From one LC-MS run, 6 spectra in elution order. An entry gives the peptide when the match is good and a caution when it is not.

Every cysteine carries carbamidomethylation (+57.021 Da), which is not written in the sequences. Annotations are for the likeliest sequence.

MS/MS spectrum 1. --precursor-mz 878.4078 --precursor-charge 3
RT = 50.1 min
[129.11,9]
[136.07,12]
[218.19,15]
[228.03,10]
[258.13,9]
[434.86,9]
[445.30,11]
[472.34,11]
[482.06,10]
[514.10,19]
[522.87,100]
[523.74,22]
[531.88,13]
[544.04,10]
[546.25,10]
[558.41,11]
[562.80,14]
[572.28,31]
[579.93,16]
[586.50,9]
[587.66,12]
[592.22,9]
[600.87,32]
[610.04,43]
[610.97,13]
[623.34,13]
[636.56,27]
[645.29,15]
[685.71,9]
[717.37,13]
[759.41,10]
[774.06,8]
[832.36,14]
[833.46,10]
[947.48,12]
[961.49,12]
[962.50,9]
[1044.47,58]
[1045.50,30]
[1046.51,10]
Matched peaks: 129.11 (y1-H2O), 136.07 (imm. Y), 218.19 (y2), 445.30 (y4), 522.87 (y10++), 531.88 (b9++), 546.25 (y5), 579.93 (y11++), 610.04 (b11++), 623.34 (y12++), 645.29 (b12++), 717.37 (y7), 759.41 (b6), 832.36 (y8), 947.48 (y9), 961.49 (b8), 962.50 (b8 isotope), 1044.47 (y10), 1045.50 (y10 isotope)
Sequence: YIHANCMATVGAVSNPDN(+0.98)GNTNLAK
Chance of being right: 0.95
Alternative assignments: nothing close
Modified residues: deamidation on N18; Backbone bonds with an ion: 14 of 24; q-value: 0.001; From protein: 50S ribosomal protein L2 (rplB, A0ABU5LVA3)

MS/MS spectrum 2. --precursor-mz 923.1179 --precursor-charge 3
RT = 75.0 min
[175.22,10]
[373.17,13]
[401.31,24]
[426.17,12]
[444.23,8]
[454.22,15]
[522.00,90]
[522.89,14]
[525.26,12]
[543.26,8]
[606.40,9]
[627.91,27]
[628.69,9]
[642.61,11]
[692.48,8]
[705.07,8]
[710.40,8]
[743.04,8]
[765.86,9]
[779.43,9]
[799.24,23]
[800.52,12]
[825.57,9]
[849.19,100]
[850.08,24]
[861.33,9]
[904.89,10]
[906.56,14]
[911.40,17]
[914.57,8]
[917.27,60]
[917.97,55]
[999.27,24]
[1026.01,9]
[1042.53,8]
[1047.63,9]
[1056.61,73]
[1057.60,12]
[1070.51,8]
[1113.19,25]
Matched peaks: 175.22 (y1), 373.17 (b4), 401.31 (y3), 444.23 (a5), 454.22 (b5-H2O), 522.00 (y9++), 525.26 (b6-H2O), 543.26 (b6), 627.91 (b12++ or y11++), 692.48 (b13++ or y12++), 765.86 (y20+++), 800.52 (y14++), 849.19 (y15++), 999.27 (y17++), 1042.53 (y9), 1070.51 (b10)
Sequence: EGADVAINYHPSEEPDAREVADLIR selected as M+1
Chance of being right: 0.80
Alternative assignments: EGADVAIN(+0.98)YHPSEEPDAREVADLIR, probability 0.05
Either deamidation, or the instrument picked a heavier isotope.
From protein: SDR family oxidoreductase (N4G62_01790, A0ABU5LLE8)

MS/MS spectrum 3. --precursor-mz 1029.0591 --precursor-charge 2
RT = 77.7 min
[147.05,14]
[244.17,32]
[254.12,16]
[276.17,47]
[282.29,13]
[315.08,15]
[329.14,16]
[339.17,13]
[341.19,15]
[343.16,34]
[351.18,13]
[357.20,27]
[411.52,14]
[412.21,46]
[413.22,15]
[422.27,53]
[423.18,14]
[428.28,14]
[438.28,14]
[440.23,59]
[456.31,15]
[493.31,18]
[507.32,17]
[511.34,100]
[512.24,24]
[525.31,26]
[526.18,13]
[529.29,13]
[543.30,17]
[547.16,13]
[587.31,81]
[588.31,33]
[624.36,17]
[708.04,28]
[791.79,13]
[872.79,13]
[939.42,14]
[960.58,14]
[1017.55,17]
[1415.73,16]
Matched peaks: 244.17 (a3), 254.12 (b3-H2O), 276.17 (y2), 343.16 (b4), 428.28 (a5), 438.28 (b5-H2O), 456.31 (b5), 525.31 (b6-H2O), 543.30 (b6), 587.31 (y5), 588.31 (y5 isotope), 624.36 (b7-H2O), 708.04 (y13++), 960.58 (y8), 1017.55 (y9)
Sequence: VTAALSVPTQAGPLYPVDTR selected as M+1
Chance of being right: 0.90
Alternative assignments: nothing close
Modified residues: none; Backbone bonds with an ion: 8 of 19; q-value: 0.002

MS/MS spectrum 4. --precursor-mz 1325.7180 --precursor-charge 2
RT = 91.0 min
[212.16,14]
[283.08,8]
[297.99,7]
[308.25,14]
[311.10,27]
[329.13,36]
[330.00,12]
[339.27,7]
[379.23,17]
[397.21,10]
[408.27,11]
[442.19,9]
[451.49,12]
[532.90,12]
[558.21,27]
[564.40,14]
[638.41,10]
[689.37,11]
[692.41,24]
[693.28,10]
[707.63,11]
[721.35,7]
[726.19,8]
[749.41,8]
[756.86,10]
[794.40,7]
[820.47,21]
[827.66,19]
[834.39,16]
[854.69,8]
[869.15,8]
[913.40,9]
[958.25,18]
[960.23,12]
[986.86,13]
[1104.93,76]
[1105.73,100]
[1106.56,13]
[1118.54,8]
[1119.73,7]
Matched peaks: 311.10 (b3-H2O), 329.13 (b3), 442.19 (b4), 451.49 (y3), 721.35 (a7), 749.41 (b7), 820.47 (b8), 1104.93 (y22++), 1105.73 (a12), 1118.54 (y10)
Sequence: LSQLPPLAGGAQPTLSPTSPVGEIYR selected as M+1
Chance of being right: 0.60
Alternative assignments: nothing close

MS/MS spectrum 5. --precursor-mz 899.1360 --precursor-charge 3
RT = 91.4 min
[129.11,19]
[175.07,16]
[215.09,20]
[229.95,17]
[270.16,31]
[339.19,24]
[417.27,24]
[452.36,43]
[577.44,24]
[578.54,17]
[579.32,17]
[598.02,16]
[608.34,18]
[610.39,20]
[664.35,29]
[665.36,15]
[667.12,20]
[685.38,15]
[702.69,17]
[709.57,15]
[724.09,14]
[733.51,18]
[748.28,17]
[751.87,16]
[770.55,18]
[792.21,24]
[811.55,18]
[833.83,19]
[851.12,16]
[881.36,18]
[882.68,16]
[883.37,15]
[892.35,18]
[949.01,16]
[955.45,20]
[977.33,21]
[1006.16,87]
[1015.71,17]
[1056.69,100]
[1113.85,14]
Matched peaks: 129.11 (a2), 175.07 (y1), 270.16 (b3 or y2-H2O), 452.36 (b5-H2O), 577.44 (y10++), 610.39 (y5), 664.35 (y6-NH3), 665.36 (y6-NH3 isotope), 770.55 (a9), 833.83 (y14++), 882.68 (y15-H2O++), 949.01 (y16++), 977.33 (y17++), 1006.16 (y18++), 1056.69 (y19++)
Sequence: GVIISITGGDDMRLLEVDEAANHIR selected as M+1
Chance of being right: 0.90
Alternative assignments: nothing close
Modified residues: none; Backbone bonds with an ion: 8 of 24; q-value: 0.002

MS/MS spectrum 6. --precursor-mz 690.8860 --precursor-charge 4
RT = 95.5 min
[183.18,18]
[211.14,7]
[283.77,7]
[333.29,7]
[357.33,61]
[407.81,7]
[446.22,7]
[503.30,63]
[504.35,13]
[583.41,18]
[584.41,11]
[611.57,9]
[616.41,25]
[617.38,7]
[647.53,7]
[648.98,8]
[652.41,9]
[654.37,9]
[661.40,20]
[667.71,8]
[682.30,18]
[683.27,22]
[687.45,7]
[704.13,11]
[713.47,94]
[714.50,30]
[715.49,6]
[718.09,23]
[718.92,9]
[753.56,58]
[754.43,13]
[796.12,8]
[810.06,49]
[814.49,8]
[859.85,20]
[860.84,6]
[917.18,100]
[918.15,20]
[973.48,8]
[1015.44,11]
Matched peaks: 211.14 (b2-NH3), 333.29 (y3), 357.33 (y7++), 407.81 (y8++), 446.22 (y4), 503.30 (y5), 504.35 (y5 isotope), 583.41 (b6), 616.41 (y6), 617.38 (y6 isotope), 652.41 (b14-H2O++), 654.37 (a7 or y13-H2O++), 661.40 (b14++), 682.30 (b7), 683.27 (b21+++), 713.47 (y7), 714.50 (y7 isotope), 718.09 (b15++), 753.56 (b16++ or b8), 810.06 (b17++ or b25+++), 814.49 (y8), 859.85 (b18++), 917.18 (b19++), 973.48 (b20++)
Sequence: ARGANLVAGGTDTHLALVDLTPLGITGR selected as M+1
Chance of being right: 0.98
Alternative assignments: nothing close
Modified residues: none; Backbone bonds with an ion: 12 of 27; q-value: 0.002; From protein: Serine hydroxymethyltransferase (glyA, A0ABU5LMD0)

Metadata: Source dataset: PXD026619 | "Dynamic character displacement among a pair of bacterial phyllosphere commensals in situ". The study covers Rhizobium sp. Leaf68 and Sphingomonas sp. Leaf257. Enzymatic digestion was performed using trypsin. These are HCD spectra acquired on Orbitrap Fusion. The fragment scans are low resolution (about ±0.5 m/z).